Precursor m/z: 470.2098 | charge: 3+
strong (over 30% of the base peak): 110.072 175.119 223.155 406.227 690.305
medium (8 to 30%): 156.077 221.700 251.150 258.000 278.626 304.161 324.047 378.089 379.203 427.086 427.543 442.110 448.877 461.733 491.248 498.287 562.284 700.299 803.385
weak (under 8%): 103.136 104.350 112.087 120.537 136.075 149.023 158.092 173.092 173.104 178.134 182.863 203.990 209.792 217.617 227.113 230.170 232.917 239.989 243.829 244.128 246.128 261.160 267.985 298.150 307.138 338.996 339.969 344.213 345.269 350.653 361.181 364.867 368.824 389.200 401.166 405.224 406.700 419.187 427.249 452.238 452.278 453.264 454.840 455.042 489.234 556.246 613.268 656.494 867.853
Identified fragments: 175.119 [y(1) +R], 304.161 [y(2) +E], 419.187 [y(3) +D], 556.246 [y(4) +H], 278.626 [y(4)^2+], 613.268 [y(5) +G], 307.138 [y(5)^2+], 700.299 [y(6) +S], 350.653 [y(6)^2+], 491.248 [b(3) +(tmt)-GM(ox)G], 562.284 [b(4) +A], 158.092 [y(1)-NH3], 427.249 [b(3)-CH4SO], 498.287 [b(4)-CH4SO], 406.227 [a(2)], 448.877 [p-CH4SO^3+], 110.072 [imm H], 112.087 [imm R-NH3], 230.170 [tag ion]
Call: (tmt)-GM(ox)GAM(ox)SGHDER, confident
Calculated monoisotopic mass: 1407.6074 Da; Share of listed intensity explained: 42%; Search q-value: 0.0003; Protein match: ATP-dependent zinc metalloprotease FtsH (ftsH, A0A6P1ZDY7); Protein's organism: Oceanidesulfovibrio marinus; Observed mass: 1407.608 Da

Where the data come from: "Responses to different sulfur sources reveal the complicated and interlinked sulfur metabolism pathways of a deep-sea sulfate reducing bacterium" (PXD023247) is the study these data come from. The sample derives from Oceanidesulfovibrio marinus. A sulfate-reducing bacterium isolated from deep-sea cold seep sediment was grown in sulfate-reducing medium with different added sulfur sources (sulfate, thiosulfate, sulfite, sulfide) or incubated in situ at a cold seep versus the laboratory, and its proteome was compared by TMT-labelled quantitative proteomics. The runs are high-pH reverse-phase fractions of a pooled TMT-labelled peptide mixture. Experimental condition: run type: fraction series; strain: CS1; material: cells. For digestion, trypsin was used. Instrument: Q Exactive Plus, HCD.